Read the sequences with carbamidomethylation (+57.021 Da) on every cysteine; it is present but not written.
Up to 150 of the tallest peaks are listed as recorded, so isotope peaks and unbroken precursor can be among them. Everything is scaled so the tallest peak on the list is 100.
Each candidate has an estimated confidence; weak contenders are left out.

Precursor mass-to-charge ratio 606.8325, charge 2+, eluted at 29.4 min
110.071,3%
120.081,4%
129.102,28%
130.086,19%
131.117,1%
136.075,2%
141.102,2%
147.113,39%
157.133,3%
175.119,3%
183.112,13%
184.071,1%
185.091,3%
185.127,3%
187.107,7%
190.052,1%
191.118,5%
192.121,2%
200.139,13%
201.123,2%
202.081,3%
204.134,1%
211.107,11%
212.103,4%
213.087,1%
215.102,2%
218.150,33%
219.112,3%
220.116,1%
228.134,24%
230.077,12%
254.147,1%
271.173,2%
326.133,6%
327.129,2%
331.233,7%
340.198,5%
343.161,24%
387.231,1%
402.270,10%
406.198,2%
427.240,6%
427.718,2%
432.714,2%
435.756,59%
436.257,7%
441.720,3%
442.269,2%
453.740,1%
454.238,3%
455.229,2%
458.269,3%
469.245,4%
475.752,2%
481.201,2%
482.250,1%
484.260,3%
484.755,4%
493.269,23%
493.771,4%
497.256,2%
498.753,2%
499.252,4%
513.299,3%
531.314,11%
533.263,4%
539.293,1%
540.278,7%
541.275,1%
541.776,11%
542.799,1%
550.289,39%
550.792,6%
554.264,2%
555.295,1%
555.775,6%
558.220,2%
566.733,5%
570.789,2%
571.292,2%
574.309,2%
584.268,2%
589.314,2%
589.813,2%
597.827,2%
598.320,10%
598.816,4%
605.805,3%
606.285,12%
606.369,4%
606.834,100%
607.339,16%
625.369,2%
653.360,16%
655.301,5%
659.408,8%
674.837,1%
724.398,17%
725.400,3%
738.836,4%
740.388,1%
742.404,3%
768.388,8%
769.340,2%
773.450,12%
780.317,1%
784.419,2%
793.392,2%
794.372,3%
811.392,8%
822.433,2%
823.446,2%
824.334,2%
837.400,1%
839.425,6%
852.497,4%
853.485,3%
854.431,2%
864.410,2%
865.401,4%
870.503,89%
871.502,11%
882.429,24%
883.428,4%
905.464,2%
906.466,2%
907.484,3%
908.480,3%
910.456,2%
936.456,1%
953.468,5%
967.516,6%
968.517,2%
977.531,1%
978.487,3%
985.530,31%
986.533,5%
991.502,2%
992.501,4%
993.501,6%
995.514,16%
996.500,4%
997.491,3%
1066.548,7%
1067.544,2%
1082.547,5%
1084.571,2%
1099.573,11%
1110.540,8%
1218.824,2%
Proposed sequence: LNDPNKEALAK, 99%
Modifications: none
Elemental formula: C52H89N15O18
Theoretical neutral mass: 1211.6510 Da
Explained intensity: 77%
Order taken from the database: none
Ion assignments: 147.113 (y1) | 218.150 (y2) | 331.233 (y3) | 402.270 (y4) | 531.314 (y5) | 659.408 (y6) | 773.450 (y7) | 387.231 (y7 2+) | 870.503 (y8) | 435.756 (y8 2+) | 985.530 (y9) | 493.269 (y9 2+) | 1099.573 (y10) | 550.289 (y10 2+) | 228.134 (b2) | 343.161 (b3) | 811.392 (b7) | 406.198 (b7 2+) | 882.429 (b8) | 441.720 (b8 2+) | 995.514 (b9) | 1066.548 (b10) | 129.102 (y1-H2O) | 130.086 (y1-NH3) | 201.123 (y2-NH3) | 513.299 (y5-H2O) | 852.497 (y8-H2O) | 427.240 (y8-NH3 2+) | 967.516 (y9-H2O) | 484.260 (y9-H2O 2+) | 484.755 (y9-NH3 2+) | 1082.547 (y10-NH3) | 541.776 (y10-NH3 2+) | 211.107 (b2-NH3) | 326.133 (b3-NH3) | 794.372 (b7-NH3) | 865.401 (b8-NH3) | 432.714 (b8-H2O 2+) | 978.487 (b9-NH3) | 200.139 (a2) | 854.431 (a8) | 597.827 (prec-H2O 2+) | 598.320 (prec-NH3 2+) | 606.834 (prec 2+) | 157.133 (int(AL-CO)) | 185.091 (int(DP-CO)) | 185.127 (int(AL)) | 202.081 (int(ND-CO)) | 212.103 (int(PN)) | 213.087 (int(DP)) | 230.077 (int(ND)) | 327.129 (int(NDP)) | 340.198 (int(PNK)) | 540.278 (int(PNKEA)) | 653.360 (int(PNKEAL)) | 436.257 (y8 2+ isotope) | 493.771 (y9 2+ isotope) | 550.792 (y10 2+ isotope) | 598.816 (prec-NH3 2+ isotope) | 607.339 (prec 2+ isotope) | 871.502 (y8 isotope) | 883.428 (b8 isotope) | 968.517 (y9-H2O isotope) | 986.533 (y9 isotope) | 1067.544 (b10 isotope)

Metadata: The sample derives from Homo sapiens. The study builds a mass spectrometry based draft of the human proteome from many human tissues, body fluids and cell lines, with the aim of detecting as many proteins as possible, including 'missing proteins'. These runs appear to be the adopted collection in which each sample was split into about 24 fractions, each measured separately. Precursor fragmentation: HCD.